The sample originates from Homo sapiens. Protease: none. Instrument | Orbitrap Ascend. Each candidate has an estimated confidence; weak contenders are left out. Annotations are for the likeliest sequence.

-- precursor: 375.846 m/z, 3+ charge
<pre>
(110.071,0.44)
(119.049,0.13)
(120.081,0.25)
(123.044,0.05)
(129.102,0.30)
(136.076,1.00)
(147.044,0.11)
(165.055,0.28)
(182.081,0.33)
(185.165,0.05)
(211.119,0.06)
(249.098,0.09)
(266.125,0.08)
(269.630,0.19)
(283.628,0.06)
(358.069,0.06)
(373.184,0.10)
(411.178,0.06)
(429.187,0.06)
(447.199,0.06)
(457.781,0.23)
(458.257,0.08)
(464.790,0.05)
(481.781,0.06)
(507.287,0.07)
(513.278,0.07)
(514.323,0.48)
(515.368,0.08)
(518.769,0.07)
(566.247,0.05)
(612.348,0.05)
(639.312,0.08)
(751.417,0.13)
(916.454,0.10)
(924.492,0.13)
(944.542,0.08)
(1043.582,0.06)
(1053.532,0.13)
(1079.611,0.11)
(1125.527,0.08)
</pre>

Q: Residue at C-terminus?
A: Tyrosine, symbol Y.

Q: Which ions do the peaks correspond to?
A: 182.081 y(1) +Y; 447.199 y(4) +AGH; 266.125 b(2) +HQ; 429.187 b(3) +Y; 566.247 b(4) +H; 283.628 b(4)++; 249.098 b(2)-NH3; 411.178 b(3)-H2O; 1125.527 p; 110.071 immonium H; 136.076 immonium Y

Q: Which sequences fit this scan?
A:
- HQYHLAGHY (prob. 99%)

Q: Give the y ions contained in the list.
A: y1 and y4.